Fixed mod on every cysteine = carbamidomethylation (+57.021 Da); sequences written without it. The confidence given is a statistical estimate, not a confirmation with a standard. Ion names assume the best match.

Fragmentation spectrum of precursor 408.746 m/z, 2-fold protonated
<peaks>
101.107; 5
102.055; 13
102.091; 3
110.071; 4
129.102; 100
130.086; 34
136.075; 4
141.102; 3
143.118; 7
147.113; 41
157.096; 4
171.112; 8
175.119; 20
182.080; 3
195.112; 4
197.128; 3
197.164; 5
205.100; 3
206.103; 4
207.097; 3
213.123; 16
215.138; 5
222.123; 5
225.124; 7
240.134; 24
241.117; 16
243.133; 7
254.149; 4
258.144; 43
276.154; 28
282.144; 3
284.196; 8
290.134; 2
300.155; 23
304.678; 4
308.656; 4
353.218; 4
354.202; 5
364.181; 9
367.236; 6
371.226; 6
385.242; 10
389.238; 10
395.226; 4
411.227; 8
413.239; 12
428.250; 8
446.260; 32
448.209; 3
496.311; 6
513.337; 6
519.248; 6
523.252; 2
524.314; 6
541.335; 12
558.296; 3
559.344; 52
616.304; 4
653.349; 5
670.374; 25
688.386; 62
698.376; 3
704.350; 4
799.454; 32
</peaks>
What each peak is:
101.11 a1+
102.06 Imm-E
129.10 y1-H2O+
130.09 y1-NH3+
143.12 internal LG-CO
147.11 y1+
171.11 internal LG
215.14 internal EL-CO
225.12 internal EL-H2O
240.13 b2-H2O+
241.12 b2-NH3+
243.13 internal EL
258.14 b2+
276.15 y2+
282.14 internal ELG-H2O
284.20 internal LGL
300.16 internal ELG
353.22 b3-H2O+
354.20 b3-NH3+
371.23 b3+
389.24 y3+
411.23 b4-NH3+
413.24 internal ELGL
428.25 b4+
446.26 y4+
513.34 a5+
541.34 b5+
559.34 y5+
653.35 b6-NH3+
670.37 b6+
688.39 y6+
Possible identities:
#1 KELGLEK | 0.99
Modifications: none
Formula: C36H65N9O12
Matched intensity: 76%
Observed mass: 815.477 Da
Order taken from the database: none

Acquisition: Proteins were cut into peptides with trypsin. What were the spectra measured on? Orbitrap Fusion Lumos.